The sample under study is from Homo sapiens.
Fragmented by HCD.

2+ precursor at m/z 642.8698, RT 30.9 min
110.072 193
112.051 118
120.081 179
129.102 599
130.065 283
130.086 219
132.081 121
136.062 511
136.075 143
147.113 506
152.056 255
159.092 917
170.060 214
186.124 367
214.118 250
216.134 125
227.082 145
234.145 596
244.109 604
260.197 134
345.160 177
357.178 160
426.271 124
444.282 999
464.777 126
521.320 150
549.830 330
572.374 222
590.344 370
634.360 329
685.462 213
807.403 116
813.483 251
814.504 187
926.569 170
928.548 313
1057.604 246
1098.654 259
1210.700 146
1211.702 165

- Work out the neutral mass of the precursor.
  That works out to 1283.725 Da: (m/z − 1.00728) × 2.

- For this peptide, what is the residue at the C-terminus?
  Residue: lysine (K).

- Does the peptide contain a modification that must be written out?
  Modifications to report: none.

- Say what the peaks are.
  444.282 (y4); 159.092 (imm(W)); 244.109 (b2); 129.102 (y1-18); 234.145 (y2); 147.113 (y1); 549.830 (y10^2+); 634.360 (parent-17^2+); 928.548 (y8); 1098.654 (y10); 572.374 (y5); 130.086 (y1-17); 685.462 (y6); 814.504 (y7); 357.178 (LNE internal); 521.320 (y9^2+); 464.777 (y8^2+); 216.134 (y2-18); 426.271 (y4-18)

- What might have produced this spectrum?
  WGLNELKPISK (confident, 99%)

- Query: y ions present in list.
  y1, y2, y4, y5, y6, y7, y8, y9 and y10.

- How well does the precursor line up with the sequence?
  A theoretical m/z of 642.8692 puts the error at +1.0 ppm.